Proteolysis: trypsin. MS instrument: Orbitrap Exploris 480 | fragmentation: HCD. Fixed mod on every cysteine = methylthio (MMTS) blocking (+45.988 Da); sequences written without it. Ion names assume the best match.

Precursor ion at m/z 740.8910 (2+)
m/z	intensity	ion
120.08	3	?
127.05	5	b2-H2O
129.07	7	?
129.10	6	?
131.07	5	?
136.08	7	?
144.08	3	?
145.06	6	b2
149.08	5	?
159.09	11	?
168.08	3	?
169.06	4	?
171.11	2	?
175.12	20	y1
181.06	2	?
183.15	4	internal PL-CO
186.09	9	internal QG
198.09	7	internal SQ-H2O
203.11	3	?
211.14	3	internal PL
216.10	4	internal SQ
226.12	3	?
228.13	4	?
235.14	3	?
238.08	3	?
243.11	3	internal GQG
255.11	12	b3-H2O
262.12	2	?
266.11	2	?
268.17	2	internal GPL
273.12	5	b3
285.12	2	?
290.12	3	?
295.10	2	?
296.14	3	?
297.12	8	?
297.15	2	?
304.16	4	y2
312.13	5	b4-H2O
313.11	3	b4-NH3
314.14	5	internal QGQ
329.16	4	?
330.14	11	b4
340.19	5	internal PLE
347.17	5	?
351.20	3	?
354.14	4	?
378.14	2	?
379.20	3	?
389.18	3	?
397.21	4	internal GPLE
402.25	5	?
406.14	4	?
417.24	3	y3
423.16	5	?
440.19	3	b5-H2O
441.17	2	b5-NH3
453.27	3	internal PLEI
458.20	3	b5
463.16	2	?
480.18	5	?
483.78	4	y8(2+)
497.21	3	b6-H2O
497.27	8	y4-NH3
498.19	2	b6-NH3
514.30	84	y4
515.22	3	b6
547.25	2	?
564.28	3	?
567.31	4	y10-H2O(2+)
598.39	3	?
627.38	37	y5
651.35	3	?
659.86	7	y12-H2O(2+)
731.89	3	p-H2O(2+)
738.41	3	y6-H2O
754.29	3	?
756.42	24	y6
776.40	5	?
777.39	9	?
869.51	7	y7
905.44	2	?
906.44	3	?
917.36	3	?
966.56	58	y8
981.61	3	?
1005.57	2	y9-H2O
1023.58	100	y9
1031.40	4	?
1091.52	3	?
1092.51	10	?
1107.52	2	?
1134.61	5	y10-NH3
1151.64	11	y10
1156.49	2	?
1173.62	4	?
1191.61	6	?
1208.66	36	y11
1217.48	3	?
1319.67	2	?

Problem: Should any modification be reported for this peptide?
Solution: No, there is none to report.

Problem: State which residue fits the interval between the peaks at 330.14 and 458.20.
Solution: The observed gap, 128.06, agrees with the residue mass of glutamine (Q), 128.06.

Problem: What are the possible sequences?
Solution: GSQGQGPLEIPLER
Conf.: almost certain, 99%

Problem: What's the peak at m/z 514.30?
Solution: At m/z 514.30 the ion is y4, which denotes the last 4 residues (PLER), charge 1+.

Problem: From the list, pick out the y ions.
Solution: y1, y2, y3, y4, y5, y6, y7, y8, y9, y10 and y11.

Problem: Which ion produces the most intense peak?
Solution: m/z 1023.58 is labelled y9, which refers to the last 9 residues (GPLEIPLER), charge 1+.